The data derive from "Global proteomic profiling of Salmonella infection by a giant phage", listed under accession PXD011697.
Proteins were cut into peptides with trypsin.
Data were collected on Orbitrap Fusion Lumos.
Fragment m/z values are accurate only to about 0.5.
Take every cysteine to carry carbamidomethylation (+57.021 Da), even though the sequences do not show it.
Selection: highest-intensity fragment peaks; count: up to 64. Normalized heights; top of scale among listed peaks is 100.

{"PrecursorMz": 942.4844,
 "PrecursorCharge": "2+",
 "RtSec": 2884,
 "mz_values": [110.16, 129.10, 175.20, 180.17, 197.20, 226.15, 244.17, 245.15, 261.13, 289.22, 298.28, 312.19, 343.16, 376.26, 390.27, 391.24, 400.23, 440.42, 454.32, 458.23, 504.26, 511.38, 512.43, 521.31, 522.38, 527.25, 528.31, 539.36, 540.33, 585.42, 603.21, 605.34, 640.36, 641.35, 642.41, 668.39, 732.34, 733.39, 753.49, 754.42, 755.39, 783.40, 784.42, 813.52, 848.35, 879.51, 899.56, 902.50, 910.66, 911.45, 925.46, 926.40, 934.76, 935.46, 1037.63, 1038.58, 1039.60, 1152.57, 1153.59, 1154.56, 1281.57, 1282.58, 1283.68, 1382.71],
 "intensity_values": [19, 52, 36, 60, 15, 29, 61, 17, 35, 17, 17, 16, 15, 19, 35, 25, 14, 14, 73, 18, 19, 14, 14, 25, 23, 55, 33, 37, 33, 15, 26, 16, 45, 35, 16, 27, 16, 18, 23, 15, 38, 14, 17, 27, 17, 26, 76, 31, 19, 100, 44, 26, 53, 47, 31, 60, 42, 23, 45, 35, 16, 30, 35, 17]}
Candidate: LM(+15.99)DKVEN(+0.98)GNIILHTNR (highly likely); alternatively LM(+15.99)DKVENGN(+0.98)IILHTNR (less likely)
The peaks do not settle the modification site.
Molecular formula: C79H134N24O27S
Monoisotopic mass: 1882.9571 Da
Precursor mass error: -1.5 ppm
Share of listed intensity explained: 24%
Annotated peaks, taking the likeliest candidate: 110.16 immonium H, 175.20 y1, 261.13 b2, 289.22 y2, 376.26 b3, 390.27 y3, 504.26 b4, 527.25 y4, 585.42 b5-18, 603.21 b5, 640.36 y5, 732.34 b6, 753.49 y6, 755.39 y13^2+, 1037.63 y9, 1152.57 y10, 1281.57 y11